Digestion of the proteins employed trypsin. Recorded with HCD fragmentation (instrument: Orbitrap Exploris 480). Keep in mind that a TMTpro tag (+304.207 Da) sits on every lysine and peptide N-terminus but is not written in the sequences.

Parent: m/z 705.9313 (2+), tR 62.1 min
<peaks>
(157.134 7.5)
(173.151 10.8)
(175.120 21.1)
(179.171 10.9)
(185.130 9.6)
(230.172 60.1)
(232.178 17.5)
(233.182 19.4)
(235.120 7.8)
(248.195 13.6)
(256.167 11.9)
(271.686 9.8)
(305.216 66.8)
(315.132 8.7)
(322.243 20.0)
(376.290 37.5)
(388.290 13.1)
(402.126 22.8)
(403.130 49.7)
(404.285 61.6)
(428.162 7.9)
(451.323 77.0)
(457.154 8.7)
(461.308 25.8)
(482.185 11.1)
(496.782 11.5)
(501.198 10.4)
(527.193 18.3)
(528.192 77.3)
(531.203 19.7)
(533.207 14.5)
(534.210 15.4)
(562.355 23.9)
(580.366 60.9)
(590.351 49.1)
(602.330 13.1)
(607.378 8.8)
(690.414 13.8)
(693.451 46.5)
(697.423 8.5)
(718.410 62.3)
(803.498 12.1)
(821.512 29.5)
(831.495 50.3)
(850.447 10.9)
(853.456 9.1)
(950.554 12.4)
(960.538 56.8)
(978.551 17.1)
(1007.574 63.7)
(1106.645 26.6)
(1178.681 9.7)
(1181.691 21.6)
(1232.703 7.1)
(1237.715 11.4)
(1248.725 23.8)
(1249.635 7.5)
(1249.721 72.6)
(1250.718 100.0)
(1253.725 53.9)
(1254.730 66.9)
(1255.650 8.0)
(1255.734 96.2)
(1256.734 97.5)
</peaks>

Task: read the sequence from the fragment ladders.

The precursor, m/z 705.9313 with charge state 2+, has neutral mass 1409.848 Da.

With water plus a proton (19.018) as the starting point, the y ladder from the C-terminus reads:
y1 451.323: +432.305 = K(+304.21)
y2 580.366: +129.043 = E
y3 693.451: +113.085 = L/I
y4 821.512: +128.061 = Q
y5 950.554: +129.042 = E
y6 1007.574: +57.020 = G
Spacing between the final y ion and MH+: 403.28 = V with the terminal +304.21

b fragments, read from the N-terminus, starting with one proton (1.007):
b1 404.285: +403.278 = V with the terminal +304.21
b2 461.308: +57.023 = G
b3 590.351: +129.043 = E
b4 718.410: +128.059 = Q
b5 831.495: +113.085 = L/I
b6 960.538: +129.043 = E
Last b -> MH+ - H2O (whole peptide): 432.31 = K(+304.21)

The peptide comes out as VGEQLEK, calculated mass 1409.838 Da. The steps do not tell L from I, so the letters chosen there are not shown by the ladders.

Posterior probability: 0.99
Matched peaks:
451.323	y1
305.216	intact tag
1007.574	y6
718.410	b4
404.285	b1
580.366	y2
960.538	b6
831.495	b5
590.351	b3
693.451	y3
376.290	a1
821.512	y4
461.308	b2
562.355	a3
690.414	a4
950.554	y5
803.498	y4-H2O
315.132	GEQ internal
697.423	p-NH3²⁺